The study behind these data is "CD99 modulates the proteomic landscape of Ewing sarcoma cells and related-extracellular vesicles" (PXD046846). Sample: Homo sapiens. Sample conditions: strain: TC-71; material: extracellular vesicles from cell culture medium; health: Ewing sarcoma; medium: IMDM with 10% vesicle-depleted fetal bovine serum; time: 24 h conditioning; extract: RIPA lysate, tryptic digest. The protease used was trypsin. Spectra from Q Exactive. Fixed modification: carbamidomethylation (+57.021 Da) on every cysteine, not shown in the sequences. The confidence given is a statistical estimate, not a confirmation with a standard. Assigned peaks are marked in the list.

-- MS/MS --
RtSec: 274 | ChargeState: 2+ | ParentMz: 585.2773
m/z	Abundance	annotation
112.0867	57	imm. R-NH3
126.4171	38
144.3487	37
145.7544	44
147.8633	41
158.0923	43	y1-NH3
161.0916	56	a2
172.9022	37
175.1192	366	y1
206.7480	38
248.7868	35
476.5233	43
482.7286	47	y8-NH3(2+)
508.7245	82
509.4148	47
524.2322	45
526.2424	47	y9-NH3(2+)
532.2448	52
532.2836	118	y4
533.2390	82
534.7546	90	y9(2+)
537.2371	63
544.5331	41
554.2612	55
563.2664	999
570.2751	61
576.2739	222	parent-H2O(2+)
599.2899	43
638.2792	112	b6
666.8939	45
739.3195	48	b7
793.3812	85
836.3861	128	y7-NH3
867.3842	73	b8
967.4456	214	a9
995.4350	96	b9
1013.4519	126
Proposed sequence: TSQGLETQQR and a sodium ion in place of a proton (+21.982 Da), position not fixed by the fragments
Assignment confidence: 0.45
Next best: RCYSGGSVQR (confidence 0.20); something unlisted (confidence 0.35)
The fragments do not clearly separate these candidates.